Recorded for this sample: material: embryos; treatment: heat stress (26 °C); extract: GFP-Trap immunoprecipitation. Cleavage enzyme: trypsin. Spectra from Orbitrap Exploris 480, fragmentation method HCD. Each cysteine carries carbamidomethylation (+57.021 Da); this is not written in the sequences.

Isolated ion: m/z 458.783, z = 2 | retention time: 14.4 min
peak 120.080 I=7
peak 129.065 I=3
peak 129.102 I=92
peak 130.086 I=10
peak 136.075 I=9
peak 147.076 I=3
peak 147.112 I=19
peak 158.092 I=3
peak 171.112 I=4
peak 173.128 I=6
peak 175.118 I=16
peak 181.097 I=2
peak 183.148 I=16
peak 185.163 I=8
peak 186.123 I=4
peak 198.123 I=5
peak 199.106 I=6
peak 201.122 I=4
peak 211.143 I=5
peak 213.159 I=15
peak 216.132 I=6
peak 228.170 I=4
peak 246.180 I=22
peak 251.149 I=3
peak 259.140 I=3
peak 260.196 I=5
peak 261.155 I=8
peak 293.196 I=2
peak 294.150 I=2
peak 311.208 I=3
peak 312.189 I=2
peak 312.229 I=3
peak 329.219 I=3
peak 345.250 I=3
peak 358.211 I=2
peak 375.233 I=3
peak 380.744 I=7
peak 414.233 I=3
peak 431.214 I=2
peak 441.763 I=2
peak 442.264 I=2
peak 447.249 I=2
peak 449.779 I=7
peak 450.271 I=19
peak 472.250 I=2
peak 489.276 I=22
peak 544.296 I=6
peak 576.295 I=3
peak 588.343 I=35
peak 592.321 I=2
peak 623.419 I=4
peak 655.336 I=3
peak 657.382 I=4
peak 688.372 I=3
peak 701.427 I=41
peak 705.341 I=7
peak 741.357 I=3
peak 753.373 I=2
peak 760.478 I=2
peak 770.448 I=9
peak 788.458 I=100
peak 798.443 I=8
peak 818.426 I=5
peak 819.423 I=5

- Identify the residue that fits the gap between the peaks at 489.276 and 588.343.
  Peak-to-peak difference 99.067; matches valine (V), residue mass 99.068.

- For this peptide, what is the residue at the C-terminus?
  Arginine (R).

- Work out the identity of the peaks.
  y1	175.12
y3	375.23
y4	489.28
y5	588.34
y6	701.43
y7	788.46
b2	216.13
b3	329.22
y1-17	158.09
y2-17	259.14
y4-17	472.25
y7-18	770.45
b2-18	198.12
b2-17	199.11
b3-18	311.21
b3-17	312.19
prec-18^2+	449.78
prec-17^2+	450.27
internal-SI-28	173.13
internal-IV-28	185.16
internal-SI	201.12
internal-IV	213.16
internal-SIVN	414.23

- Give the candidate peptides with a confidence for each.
  KSIVNVTR
Confidence: very strong, 99%

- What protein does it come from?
  Probable elongation factor 1-gamma (eef-1G, P54412), residues 160 to 167.

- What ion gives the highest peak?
  m/z 788.458 is assigned as y7, that is, the last 7 residues (SIVNVTR), charge 1+.

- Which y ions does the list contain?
  y1, y3, y4, y5, y6 and y7.

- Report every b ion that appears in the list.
  b2 and b3.